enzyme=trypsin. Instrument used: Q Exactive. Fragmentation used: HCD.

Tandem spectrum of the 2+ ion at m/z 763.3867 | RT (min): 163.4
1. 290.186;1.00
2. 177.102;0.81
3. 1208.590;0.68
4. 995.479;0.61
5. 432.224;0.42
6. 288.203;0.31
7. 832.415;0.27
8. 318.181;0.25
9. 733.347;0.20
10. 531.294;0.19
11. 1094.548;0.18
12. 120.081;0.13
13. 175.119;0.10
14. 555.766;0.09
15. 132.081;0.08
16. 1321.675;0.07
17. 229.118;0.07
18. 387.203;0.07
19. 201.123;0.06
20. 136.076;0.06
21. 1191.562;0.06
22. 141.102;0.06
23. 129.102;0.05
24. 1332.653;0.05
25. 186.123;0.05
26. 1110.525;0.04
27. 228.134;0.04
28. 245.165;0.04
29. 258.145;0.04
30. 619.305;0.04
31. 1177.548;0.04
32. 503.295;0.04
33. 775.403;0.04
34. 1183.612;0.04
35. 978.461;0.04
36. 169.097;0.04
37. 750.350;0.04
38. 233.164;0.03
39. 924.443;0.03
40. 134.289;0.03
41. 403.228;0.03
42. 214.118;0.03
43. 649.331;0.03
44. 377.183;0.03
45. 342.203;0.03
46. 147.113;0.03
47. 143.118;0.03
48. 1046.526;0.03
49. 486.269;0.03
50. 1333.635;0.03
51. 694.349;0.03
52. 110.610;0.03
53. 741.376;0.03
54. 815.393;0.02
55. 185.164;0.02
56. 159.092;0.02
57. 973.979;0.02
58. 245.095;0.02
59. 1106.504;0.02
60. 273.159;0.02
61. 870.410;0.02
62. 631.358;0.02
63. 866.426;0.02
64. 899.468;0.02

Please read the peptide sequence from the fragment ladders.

The precursor at m/z 763.3867, charge 2+, has a neutral mass of 1524.759 Da.

Stepping through the y ions from the C-terminus, beginning from water plus a proton (19.018):
y1 175.119: +156.101 = R
y2 288.203: +113.084 = L/I
y3 403.228: +115.025 = D
y5 619.305: +216.077 = possibly D + T, or E + S (order not shown)
y6 733.347: +114.042 = N
y7 832.415: +99.068 = V
y8 995.479: +163.064 = Y
y9 1094.548: +99.069 = V
y10 1208.590: +114.042 = N
y11 1321.675: +113.085 = L/I
Difference between MH+ and the last y ion: 204.09 = F with the terminal +57.02

b ions, from the N-terminus, starting at a proton (1.007):
b 318.181: +317.174 = an open gap
b 432.224: +114.043 = N
b 531.294: +99.070 = V
b 694.349: +163.055 = Y

Combined: [Carbamidomethyl]-FLNVYVN[216.077 Da]DLR. These steps give only the mass of each gap. Mass does not tell L from I, so L stands for either.

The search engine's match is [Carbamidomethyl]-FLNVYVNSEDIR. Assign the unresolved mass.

SE accounts for the 216.077 gap (calc. 216.075).
Its calculated mass is 1524.757 Da, and the precursor gives 1524.759.

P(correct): 85%
Peak identities: 290.186 a2, 177.102 a1, 1208.590 y10, 995.479 y8, 432.224 b3, 288.203 y2, 832.415 y7, 318.181 b2, 733.347 y6, 531.294 b4, 1094.548 y9, 120.081 immonium F, 175.119 y1, 1321.675 y11, 229.118 int. DI, 201.123 int. DI-CO, 136.076 immonium Y, 1191.562 y10-NH3, 186.123 int. NV-CO, 228.134 int. LN, 619.305 y5, 503.295 a4, 978.461 y8-NH3, 403.228 y3, 214.118 int. NV, 377.183 int. NVY, 1333.635 b11-H2O, 694.349 b5, 815.393 y7-NH3